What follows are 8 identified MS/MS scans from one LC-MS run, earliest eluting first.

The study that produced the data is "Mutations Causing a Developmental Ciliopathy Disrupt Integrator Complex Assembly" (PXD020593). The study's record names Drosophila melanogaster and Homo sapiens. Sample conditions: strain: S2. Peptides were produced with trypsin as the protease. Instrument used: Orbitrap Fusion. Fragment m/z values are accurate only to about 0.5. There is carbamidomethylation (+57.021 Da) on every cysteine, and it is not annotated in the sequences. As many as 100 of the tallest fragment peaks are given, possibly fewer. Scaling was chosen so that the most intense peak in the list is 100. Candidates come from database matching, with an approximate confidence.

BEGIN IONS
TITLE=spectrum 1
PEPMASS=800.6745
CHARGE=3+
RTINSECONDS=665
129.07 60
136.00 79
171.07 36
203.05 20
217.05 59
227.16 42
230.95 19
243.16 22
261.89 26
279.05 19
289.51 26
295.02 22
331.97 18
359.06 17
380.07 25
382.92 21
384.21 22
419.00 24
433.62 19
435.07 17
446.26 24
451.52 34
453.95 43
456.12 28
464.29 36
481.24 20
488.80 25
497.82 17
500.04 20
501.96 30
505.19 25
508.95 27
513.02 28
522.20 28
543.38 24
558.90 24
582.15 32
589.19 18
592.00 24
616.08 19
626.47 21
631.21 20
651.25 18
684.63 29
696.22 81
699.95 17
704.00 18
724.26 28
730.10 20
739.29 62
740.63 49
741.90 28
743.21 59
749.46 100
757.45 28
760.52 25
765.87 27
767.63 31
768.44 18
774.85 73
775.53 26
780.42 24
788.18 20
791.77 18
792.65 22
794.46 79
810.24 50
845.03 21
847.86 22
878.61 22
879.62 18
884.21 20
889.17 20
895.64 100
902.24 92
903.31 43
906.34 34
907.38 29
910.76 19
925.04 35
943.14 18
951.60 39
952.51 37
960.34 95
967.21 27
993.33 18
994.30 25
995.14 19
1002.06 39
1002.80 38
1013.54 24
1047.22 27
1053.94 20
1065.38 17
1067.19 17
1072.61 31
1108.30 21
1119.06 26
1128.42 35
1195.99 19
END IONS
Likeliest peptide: TDYTEGNAASATNTNTHETCNK 0.99
Precursor mass error: +3.5 ppm; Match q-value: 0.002
Ions assigned: {"y(1)-H2O": 129.07, "imm. Y": 136.00, "b(2)": 217.05, "y(2)-H2O": 243.16, "b(3)": 380.07, "y(12)+++": 464.29, "b(4)": 481.24, "y(4)-NH3": 505.19, "y(4)": 522.20, "y(5)": 651.25, "y(12)++": 696.22, "y(13)++": 739.29, "y(14)++": 774.85, "y(6)": 788.18, "y(15)++": 810.24, "y(17)++": 895.64, "y(18)++": 960.34, "b(10)-NH3": 993.33}

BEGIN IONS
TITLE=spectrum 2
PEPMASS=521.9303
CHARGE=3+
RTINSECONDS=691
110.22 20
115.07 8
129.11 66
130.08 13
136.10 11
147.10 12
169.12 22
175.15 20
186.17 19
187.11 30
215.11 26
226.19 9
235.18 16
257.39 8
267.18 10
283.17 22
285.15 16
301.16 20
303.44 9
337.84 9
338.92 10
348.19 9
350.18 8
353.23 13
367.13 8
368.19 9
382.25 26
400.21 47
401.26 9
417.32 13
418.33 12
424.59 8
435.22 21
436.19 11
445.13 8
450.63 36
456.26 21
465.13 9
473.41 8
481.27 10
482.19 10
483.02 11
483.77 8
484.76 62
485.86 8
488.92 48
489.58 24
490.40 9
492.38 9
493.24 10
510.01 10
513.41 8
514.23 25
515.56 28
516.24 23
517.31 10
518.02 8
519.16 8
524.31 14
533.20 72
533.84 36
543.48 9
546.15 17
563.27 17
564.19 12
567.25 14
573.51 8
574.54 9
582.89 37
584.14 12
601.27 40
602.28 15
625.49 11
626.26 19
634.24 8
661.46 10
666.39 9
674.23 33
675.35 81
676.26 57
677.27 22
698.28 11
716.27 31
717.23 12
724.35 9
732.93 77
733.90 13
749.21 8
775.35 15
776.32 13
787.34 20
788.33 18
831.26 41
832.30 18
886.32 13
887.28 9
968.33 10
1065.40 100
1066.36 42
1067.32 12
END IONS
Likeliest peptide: VDGKVPHDDSPIER 0.99
Precursor mass error: +0.1 ppm; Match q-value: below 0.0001
Ions assigned: {"y(1)": 175.15, "a(2)": 187.11, "b(2)": 215.11, "b(7)++": 367.13, "b(4)": 400.21, "b(4) 13C": 401.26, "y(3)": 417.32, "b(8)++": 424.59, "y(12)+++": 450.63, "b(9)++ or b(5)-NH3": 482.19, "y(8)++": 484.76, "y(13)+++": 488.92, "y(4)": 514.23, "y(9)++": 533.20, "y(10)++": 582.89, "y(5)": 601.27, "y(5) 13C": 602.28, "y(12)++": 675.35, "y(6)-H2O": 698.28, "y(6)": 716.27, "y(6) 13C": 717.23, "y(13)++": 732.93, "y(7)": 831.26, "y(7) 13C": 832.30, "y(8)": 968.33, "y(9)": 1065.40, "y(9) 13C": 1066.36}

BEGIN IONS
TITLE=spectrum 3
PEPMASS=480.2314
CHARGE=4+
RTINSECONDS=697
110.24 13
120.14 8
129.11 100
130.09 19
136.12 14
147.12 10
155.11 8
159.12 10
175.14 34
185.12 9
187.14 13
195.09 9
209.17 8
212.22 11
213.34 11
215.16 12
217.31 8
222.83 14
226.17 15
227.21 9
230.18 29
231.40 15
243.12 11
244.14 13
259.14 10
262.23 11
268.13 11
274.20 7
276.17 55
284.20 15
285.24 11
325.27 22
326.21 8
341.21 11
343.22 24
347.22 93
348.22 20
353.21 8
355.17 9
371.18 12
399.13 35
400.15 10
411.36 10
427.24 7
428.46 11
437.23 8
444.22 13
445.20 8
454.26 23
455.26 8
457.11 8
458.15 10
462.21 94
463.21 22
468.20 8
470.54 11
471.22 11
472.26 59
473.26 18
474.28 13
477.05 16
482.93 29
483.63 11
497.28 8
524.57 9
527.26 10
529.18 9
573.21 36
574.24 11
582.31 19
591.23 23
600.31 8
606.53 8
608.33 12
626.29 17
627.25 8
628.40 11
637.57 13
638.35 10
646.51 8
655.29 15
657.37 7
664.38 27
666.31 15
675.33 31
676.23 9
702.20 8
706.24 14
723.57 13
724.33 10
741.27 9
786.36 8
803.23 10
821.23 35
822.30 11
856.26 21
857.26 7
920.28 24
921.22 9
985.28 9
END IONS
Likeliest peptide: TKLEPGEDKVDDEDATR 0.99
Precursor mass error: +0.1 ppm; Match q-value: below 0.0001
Ions assigned: {"y(1)": 175.14, "b(2)": 230.18, "y(2)-NH3": 259.14, "y(2)": 276.17, "b(3)": 343.22, "y(3)": 347.22, "y(4)-H2O or a(4)": 444.22, "b(4)-H2O": 454.26, "y(4)": 462.21, "y(4) 13C": 463.21, "b(4)": 472.26, "b(4) 13C": 473.26, "y(5)-H2O or y(10)-H2O++": 573.21, "y(5)": 591.23, "b(6)-H2O": 608.33, "b(6)": 626.29, "b(6) 13C": 627.25, "b(12)++": 664.38, "y(12)++": 675.33, "y(6)": 706.24, "b(14)++": 786.36, "y(7)": 821.23, "y(7) 13C": 822.30, "y(8)": 920.28, "y(8) 13C": 921.22}

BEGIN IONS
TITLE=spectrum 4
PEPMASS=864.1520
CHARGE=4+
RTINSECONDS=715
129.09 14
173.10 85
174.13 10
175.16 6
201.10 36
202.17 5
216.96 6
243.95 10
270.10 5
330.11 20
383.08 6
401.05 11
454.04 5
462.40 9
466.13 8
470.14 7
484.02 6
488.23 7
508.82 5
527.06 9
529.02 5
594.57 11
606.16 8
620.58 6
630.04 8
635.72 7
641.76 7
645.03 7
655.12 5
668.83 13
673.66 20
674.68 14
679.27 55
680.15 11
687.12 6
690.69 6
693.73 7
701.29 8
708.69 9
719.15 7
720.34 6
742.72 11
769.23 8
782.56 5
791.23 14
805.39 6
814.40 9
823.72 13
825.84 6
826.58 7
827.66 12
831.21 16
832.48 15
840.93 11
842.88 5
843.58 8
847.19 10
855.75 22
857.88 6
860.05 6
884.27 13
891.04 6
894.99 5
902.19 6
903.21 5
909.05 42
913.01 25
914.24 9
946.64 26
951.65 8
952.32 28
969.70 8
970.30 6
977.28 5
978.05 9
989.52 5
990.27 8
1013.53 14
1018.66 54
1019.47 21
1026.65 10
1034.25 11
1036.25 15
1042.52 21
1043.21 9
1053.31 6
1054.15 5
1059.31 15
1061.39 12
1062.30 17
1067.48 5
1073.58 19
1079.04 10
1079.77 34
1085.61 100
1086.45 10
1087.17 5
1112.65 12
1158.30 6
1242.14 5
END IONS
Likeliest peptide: TVEASIENEKETSPNGSGSTSSLNQHNQSQHR 0.99
Precursor mass error: +0.0 ppm; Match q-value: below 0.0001
Ions assigned: {"a(2)": 173.10, "b(2)": 201.10, "b(3)": 330.11, "b(4)": 401.05, "b(5)-H2O": 470.14, "b(5)": 488.23, "y(4)": 527.06, "y(19)+++": 679.27, "y(15)++": 840.93, "y(16)++": 884.27, "y(25)+++": 909.05, "y(17)++": 913.01, "y(19)++": 1018.66, "y(8)": 1034.25, "y(20)++": 1062.30, "a(10)": 1073.58, "y(30)+++": 1085.61, "y(21)++": 1112.65}

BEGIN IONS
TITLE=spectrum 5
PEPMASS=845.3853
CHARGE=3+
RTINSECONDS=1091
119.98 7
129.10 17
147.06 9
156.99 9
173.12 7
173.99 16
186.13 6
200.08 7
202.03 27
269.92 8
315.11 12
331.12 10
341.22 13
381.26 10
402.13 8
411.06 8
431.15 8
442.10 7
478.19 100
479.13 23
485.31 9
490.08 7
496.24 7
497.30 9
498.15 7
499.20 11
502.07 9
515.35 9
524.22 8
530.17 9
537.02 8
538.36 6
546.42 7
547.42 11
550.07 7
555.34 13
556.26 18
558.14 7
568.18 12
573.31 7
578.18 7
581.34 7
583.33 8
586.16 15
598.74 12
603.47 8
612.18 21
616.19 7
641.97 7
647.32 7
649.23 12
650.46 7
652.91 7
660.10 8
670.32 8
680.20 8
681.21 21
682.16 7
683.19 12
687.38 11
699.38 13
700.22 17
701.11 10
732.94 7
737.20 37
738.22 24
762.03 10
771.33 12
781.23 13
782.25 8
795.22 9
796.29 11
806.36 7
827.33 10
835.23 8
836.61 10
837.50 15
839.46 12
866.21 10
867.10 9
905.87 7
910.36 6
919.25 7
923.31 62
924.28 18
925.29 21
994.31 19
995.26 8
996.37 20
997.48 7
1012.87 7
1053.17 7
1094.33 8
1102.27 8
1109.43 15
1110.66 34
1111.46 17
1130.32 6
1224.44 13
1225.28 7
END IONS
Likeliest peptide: NSLDNRPGAANLSDDAGEGSDPSFK 0.99
Precursor mass error: +0.9 ppm; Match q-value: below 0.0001
Ions assigned: {"imm. F": 119.98, "y(1)": 147.06, "a(2)": 173.99, "b(2)": 202.03, "b(3)": 315.11, "y(3)": 381.26, "a(4)": 402.13, "y(4)": 478.19, "y(4) 13C": 479.13, "y(11)++": 555.34, "b(12)++": 612.18, "y(6)": 680.20, "b(6)-NH3": 683.19, "b(6)": 700.22, "b(6) 13C": 701.11, "y(7)": 737.20, "b(16)++": 806.36, "p-H2O+++": 839.46, "y(8)": 866.21, "y(9)": 923.31, "y(9) 13C": 924.28, "b(9)": 925.29, "y(10)": 994.31, "y(10) 13C": 995.26, "b(10)": 996.37, "b(10) 13C": 997.48, "y(11)": 1109.43, "y(22)++": 1110.66, "y(12)": 1224.44, "y(12) 13C": 1225.28}

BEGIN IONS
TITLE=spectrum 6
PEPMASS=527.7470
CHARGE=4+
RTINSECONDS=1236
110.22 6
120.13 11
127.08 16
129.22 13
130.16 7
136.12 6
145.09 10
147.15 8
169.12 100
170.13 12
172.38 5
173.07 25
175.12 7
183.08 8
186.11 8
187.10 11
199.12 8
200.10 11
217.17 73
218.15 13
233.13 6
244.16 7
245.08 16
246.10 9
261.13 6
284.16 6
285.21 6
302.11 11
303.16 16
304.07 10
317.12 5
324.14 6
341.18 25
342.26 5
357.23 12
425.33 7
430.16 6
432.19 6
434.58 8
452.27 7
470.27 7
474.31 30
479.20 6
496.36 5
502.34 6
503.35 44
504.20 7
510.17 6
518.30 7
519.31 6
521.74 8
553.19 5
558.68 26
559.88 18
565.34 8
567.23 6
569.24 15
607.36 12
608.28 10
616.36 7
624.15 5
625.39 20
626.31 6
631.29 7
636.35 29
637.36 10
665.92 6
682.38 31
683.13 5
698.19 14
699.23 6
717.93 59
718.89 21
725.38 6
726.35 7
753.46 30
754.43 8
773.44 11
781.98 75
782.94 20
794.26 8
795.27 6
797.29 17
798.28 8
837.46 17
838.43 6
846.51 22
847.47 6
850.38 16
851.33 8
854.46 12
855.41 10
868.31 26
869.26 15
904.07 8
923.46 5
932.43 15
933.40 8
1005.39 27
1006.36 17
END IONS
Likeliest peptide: LMGDEGAANMIHAVEHEQR 0.99
Precursor mass error: +0.7 ppm; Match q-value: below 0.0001
Ions assigned: {"y(1)": 175.12, "a(2)": 217.17, "b(2)": 245.08, "b(3)-H2O": 284.16, "b(3)": 302.11, "y(2)": 303.16, "b(9)++": 430.16, "y(3)": 432.19, "y(8)++": 503.35, "y(14)+++": 521.74, "y(4)": 569.24, "y(10)++": 625.39, "y(11)++": 682.38, "y(5)": 698.19, "y(5) 13C": 699.23, "y(12)++": 717.93, "y(13)++": 753.46, "y(14)++": 781.98, "y(6)": 797.29, "y(6) 13C": 798.28, "y(15)++": 846.51, "y(7)-H2O": 850.38, "y(7)": 868.31, "y(7) 13C": 869.26, "y(16)++": 904.07, "y(17)++": 932.43, "y(8)": 1005.39, "y(8) 13C": 1006.36}

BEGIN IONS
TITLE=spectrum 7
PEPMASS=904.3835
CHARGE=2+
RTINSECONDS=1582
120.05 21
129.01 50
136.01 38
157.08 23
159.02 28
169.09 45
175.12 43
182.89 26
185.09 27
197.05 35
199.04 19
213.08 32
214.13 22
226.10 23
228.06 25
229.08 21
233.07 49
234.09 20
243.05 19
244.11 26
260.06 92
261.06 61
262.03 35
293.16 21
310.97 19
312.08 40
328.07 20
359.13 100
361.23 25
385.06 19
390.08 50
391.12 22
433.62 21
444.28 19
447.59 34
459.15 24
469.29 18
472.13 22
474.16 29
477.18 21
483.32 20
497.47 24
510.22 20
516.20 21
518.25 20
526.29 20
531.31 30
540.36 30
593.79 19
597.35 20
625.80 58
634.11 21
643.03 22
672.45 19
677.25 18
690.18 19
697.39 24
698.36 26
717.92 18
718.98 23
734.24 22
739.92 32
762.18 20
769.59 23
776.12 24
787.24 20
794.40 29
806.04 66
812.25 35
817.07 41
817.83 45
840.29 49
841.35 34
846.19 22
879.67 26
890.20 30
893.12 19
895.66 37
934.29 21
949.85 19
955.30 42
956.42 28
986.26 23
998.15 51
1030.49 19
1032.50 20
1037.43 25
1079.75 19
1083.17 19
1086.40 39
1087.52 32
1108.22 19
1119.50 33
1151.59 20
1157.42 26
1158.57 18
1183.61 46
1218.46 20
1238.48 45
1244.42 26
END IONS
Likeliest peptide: SSPYESAMDFQFGEGR 0.90
Precursor mass error: +0.3 ppm; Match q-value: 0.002
Ions assigned: {"imm. F": 120.05, "imm. Y": 136.01, "b(2)-H2O or y(1)-H2O": 157.08, "y(1) or b(2)": 175.12, "a(3)": 244.11, "y(3)": 361.23, "y(7)": 840.29, "y(7) 13C": 841.35, "p-H2O++": 895.66, "y(8)": 955.30, "y(8) 13C": 956.42, "y(9)": 1086.40, "y(9) 13C": 1087.52, "y(10)": 1157.42, "y(10) 13C": 1158.57, "y(11)": 1244.42}

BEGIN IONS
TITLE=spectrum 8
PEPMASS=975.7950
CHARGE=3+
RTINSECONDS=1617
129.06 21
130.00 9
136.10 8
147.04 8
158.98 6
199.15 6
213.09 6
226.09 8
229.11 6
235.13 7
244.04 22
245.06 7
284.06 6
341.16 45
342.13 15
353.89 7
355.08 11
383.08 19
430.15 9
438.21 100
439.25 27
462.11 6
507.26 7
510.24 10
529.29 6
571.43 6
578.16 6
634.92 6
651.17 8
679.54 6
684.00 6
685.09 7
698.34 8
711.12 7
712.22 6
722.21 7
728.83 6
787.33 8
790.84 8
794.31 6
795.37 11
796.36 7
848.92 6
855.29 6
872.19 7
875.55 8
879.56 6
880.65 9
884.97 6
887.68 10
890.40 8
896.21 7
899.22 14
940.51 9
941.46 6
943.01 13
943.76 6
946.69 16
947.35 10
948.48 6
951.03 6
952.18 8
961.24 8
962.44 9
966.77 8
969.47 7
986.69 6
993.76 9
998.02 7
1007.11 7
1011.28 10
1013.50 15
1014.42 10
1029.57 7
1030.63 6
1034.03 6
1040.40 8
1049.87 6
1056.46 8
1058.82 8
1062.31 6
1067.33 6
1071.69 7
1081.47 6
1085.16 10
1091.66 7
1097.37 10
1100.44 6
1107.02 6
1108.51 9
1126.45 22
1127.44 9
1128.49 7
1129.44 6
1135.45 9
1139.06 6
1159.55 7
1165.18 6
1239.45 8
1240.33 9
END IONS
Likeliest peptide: KYAFSTAEDLIVDENAM[Oxidation]DTDELPPPK 0.99
Precursor mass error: -0.2 ppm; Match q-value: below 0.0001
Ions assigned: {"y(1)-H2O": 129.06, "imm. Y": 136.10, "y(1)": 147.04, "y(2)-H2O": 226.09, "y(2)": 244.04, "y(3)": 341.16, "y(4)": 438.21, "y(4) 13C": 439.25, "b(4)": 510.24, "b(6)": 698.34, "y(14)++": 794.31, "y(7)": 795.37, "y(7) 13C": 796.36, "b(15)++": 848.92, "b(16)-H2O++": 875.55, "b(9)": 1013.50, "b(10)-H2O": 1108.51, "b(10)": 1126.45, "b(10) 13C": 1127.44, "y(21)++": 1165.18}